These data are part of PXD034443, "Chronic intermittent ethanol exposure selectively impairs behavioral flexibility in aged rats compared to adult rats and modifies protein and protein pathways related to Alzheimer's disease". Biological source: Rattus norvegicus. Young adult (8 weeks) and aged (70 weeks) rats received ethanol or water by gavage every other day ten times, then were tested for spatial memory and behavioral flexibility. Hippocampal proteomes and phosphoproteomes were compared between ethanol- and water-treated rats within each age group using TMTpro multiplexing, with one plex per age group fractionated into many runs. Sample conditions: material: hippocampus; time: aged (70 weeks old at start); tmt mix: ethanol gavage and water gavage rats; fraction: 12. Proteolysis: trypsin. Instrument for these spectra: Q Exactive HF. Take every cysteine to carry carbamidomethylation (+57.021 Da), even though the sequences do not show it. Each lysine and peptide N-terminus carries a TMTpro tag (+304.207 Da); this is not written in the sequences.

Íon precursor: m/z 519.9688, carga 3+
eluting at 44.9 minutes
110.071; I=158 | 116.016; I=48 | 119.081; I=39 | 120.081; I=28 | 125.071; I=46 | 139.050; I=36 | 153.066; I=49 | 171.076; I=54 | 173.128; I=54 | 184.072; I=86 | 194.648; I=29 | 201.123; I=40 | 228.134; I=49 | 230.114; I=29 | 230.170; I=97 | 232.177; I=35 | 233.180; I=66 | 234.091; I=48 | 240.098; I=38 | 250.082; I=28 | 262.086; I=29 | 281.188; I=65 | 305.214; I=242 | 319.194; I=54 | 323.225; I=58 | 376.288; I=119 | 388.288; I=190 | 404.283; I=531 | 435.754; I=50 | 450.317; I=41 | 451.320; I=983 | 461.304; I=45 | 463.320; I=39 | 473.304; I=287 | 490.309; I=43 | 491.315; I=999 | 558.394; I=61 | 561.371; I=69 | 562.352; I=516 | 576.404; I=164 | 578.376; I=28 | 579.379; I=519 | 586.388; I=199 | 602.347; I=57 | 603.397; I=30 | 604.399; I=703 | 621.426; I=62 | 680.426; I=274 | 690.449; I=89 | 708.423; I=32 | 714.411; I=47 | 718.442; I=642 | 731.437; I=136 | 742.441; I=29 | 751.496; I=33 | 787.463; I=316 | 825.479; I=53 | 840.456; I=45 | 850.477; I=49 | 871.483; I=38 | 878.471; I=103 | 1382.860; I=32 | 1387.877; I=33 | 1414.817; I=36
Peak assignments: b_2 (491.32), y_1 (451.32), b_3 (604.40), b_4 (718.44), b_1 (404.28), y_2 (579.38), y_2-NH3 (562.35), b_2-H2O (473.30), y_3 (680.43), whole tag (305.21), b_3-H2O (586.39), a_3 (576.40), a_1 (376.29), b_5 (878.47), a_4 (690.45), y_2-H2O (561.37), int. SL-CO (173.13), a_5 (850.48), int. LN (228.13), int. CT-CO (234.09), y_4 (840.46), int. SL (201.12), a_2 (463.32), int. TQ (230.11), int. CT (262.09)
Shortlist:
#1 VSLNCTQK, firm
PTMs: only the fixed ones
Monoisotopic mass: 1556.8842 Da
Mass error: +0.3 ppm
Cleavages seen: 7 of 7
Precursor neutral mass: 1556.885 Da